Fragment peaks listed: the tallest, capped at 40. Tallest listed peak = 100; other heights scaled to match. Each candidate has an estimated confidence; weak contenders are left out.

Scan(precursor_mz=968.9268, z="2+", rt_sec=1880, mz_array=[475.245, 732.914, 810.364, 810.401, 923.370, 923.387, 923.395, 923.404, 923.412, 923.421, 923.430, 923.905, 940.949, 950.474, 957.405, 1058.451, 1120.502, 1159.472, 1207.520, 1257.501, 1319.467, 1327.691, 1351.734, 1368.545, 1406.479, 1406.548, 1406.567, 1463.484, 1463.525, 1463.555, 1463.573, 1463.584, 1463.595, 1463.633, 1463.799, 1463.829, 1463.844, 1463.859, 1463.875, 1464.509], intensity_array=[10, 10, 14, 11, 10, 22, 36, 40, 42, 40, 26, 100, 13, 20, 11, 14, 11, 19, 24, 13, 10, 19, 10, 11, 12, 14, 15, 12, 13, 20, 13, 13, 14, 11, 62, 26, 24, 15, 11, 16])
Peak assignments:
957.405,y8
1120.502,y9
1207.520,y10
Sequences that fit:
1) LLSQQC[+57.0215]SYM[+15.9949]GGC[+57.0215]FLEK: 0.60

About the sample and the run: The sample under study is from Mus musculus. The study asks whether trimethylamine N-oxide (TMAO), elevated when brown adipose tissue fails in heart failure, impairs cardiac mitochondria. Cardiac mitochondrial fractions from wild-type mice infused with TMAO or PBS were separated by SDS-PAGE; each lane was cut into 7 gel sections and each section digested and injected in duplicate. Recorded for this sample: run type: fraction series; material: cardiac mitochondria; extract: SDS-PAGE in-gel tryptic digest. Enzyme used for proteolysis: trypsin. Run on TripleTOF 5600.